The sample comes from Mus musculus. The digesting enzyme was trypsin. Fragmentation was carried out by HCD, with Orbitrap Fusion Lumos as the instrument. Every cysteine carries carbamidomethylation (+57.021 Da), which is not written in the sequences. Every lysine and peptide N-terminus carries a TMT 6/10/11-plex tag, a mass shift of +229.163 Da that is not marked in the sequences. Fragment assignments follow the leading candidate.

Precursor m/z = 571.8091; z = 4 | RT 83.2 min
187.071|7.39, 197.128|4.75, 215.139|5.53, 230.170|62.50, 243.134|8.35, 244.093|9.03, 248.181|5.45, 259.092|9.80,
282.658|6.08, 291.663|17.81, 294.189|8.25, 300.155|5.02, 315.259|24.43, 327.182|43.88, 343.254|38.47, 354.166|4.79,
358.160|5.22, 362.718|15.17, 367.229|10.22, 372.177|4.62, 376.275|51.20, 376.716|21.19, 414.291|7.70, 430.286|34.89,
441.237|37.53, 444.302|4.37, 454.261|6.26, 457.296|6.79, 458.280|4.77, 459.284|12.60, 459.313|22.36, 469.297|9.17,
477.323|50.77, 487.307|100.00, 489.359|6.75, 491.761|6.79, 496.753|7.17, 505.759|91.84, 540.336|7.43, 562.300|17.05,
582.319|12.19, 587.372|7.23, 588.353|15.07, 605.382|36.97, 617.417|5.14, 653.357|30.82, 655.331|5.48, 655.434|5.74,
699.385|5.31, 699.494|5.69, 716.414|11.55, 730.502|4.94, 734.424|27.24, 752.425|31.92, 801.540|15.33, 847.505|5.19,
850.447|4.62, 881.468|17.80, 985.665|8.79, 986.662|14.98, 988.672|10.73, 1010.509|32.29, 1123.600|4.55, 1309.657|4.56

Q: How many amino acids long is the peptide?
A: The peptide is 16 residues long.

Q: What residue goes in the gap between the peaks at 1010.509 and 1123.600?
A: The interval measures 113.091 and matches leucine or isoleucine (L/I), residue mass 113.084.

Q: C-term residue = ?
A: That is lysine (K).

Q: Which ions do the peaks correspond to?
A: internal-AD (187.071), internal-EL-28 (215.139), tag ion (230.170), internal-EL (243.134), internal-DQ (244.093), internal-EE (259.092), b3-18^2+ (282.658), b3^2+ (291.663), y3-18^2+ (294.189), internal-AVE (300.155), b4^2+ (327.182), internal-EEL-18 (354.166), internal-VEE (358.160), b1 (367.229), internal-EEL (372.177), y1 (376.275), b5^2+ (376.716), b6^2+ (441.237), b2 (454.261), y2-18 (459.313), y2 (477.323), b7-18^2+ (496.753), b7^2+ (505.759), b8^2+ (562.300), b3 (582.319), y3-18 (587.372), y3-17 (588.353), y3 (605.382), b4 (653.357), b10^2+ (655.331), y4-18 (716.414), y4 (734.424), b5 (752.425), y5 (847.505), b6 (881.468), b7 (1010.509), b8 (1123.600), b10 (1309.657)

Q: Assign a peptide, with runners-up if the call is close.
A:
1) HSQAVEELADQLEQTK (prob. 99%)

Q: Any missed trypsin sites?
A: It has none.

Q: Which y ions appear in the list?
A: y1, y2, y3, y4 and y5.